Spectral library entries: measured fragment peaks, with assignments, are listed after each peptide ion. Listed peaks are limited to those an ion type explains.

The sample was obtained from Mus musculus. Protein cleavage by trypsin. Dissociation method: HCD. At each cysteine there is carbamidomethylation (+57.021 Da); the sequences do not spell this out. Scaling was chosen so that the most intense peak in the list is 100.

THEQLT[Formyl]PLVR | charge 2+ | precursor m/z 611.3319
{101.071, 3} imm(Q)
{110.071, 16} imm(H)
{175.119, 18} y1
{211.119, 10} a2
{221.103, 6} b2-H2O
{239.114, 82} b2
{267.109, 8} internal HE
{350.146, 4} b3-H2O
{368.156, 22} b3
{467.297, 5} y4-NH3
{484.323, 8} y4
{496.214, 6} b4
{560.808, 31} y9^2
{595.356, 9} y5-H2O
{602.327, 5} parent-H2O^2
{613.366, 7} y5
{726.450, 19} y6
{837.482, 5} y7-NH3
{854.509, 44} y7
{965.542, 6} y8-H2O
{966.530, 5} y8-NH3
{983.551, 100} y8
Posterior probability: 0.90

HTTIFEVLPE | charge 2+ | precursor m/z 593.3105
{102.055, 3} imm(E)
{110.071, 8} imm(H)
{120.081, 5} imm(F)
{148.061, 2} y1
{227.103, 2} y2-H2O
{239.114, 6} b2
{245.113, 100} y2
{277.119, 2} internal FE
{322.151, 2} b3-H2O
{340.162, 2} b3
{358.198, 3} y3
{376.186, 1} internal FEV
{425.251, 2} a4
{435.235, 4} b4-H2O
{453.246, 5} b4
{572.317, 1} a5
{582.304, 2} b5-H2O
{600.315, 5} b5
{701.363, 2} a6
{711.347, 4} b6-H2O
{729.357, 19} b6
{800.431, 5} a7
{810.415, 8} b7-H2O
{828.426, 17} b7
{913.514, 2} a8
{923.499, 3} b8-H2O
{941.510, 4} b8
Posterior probability: 0.99